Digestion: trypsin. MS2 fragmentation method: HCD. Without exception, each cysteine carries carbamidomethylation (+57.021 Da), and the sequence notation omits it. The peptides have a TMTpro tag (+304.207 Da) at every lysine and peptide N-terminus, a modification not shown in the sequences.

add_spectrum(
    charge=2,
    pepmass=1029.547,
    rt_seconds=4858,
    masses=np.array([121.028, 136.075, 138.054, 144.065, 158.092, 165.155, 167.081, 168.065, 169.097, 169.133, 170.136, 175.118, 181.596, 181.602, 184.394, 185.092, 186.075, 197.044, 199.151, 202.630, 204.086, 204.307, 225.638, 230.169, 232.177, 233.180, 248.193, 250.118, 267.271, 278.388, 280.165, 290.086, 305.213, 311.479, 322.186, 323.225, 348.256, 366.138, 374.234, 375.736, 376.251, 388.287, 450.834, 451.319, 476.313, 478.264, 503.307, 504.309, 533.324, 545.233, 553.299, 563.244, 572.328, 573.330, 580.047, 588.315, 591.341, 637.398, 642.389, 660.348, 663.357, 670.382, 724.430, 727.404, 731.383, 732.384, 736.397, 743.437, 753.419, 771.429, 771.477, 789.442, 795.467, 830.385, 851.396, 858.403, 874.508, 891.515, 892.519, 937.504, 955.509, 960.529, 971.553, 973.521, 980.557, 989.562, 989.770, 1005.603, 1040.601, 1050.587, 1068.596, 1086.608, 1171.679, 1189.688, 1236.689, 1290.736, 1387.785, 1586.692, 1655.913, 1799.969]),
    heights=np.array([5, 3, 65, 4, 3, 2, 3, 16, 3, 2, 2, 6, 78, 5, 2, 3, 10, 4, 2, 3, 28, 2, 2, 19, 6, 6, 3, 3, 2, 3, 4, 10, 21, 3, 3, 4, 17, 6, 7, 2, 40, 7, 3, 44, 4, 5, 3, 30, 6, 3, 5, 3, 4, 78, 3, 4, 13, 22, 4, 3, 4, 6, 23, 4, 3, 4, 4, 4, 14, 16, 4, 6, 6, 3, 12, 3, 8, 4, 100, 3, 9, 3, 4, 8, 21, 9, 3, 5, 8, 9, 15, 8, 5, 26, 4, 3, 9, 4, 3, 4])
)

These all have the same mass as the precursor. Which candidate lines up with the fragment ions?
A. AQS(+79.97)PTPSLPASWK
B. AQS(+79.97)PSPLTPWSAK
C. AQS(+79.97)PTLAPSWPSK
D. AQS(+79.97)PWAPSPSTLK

A: AQS(+79.97)PTPSLPASWK. How many b and y ions match? 12 for A, 7 for B, 6 for C and 5 for D.

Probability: 99%
Annotated peaks: 451.32 = y1 +K; 637.40 = y2 +W; 724.43 = y3 +S; 795.47 = y4 +A; 892.52 = y5 +P; 1005.60 = y6 +L; 503.31 = y6^2+; 1189.69 = y8 +PS; 1290.74 = y9 +T; 1387.79 = y10 +P; 376.25 = b1 +A; 504.31 = b2 +Q; 874.51 = y5-H2O; 1171.68 = y8-H2O; 573.33 = b3-H3PO4; 670.38 = b4-H3PO4; 771.43 = b5-H3PO4; 851.40 = b5-H2O; 955.51 = b7-H3PO4; 1068.60 = b8-H3PO4; 1236.69 = b10-H3PO4; 348.26 = a1; 476.31 = a2; 980.56 = parent-H3PO4^2+; 167.08 = internal PS-H2O; 169.10 = internal PA; 185.09 = internal PS; 553.30 = internal PSLPAS; 305.21 = intact tag